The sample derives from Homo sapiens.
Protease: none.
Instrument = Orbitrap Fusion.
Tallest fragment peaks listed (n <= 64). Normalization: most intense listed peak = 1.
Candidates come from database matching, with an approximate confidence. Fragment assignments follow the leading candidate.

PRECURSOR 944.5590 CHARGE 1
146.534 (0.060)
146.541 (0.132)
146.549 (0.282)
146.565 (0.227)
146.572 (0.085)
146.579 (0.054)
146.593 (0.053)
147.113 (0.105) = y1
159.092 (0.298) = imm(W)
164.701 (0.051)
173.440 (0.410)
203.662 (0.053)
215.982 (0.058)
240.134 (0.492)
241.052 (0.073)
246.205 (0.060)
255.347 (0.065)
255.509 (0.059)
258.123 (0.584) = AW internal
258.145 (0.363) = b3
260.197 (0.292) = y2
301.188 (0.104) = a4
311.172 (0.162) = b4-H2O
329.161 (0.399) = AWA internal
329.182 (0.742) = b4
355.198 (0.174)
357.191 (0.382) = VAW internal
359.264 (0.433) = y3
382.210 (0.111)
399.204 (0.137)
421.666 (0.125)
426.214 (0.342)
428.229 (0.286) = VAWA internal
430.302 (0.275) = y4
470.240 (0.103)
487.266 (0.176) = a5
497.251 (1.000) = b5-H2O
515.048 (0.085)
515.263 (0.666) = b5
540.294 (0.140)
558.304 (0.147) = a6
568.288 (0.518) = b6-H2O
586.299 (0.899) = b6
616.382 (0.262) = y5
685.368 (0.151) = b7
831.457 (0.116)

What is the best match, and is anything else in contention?
ASVAWAVLK
Conf.: firm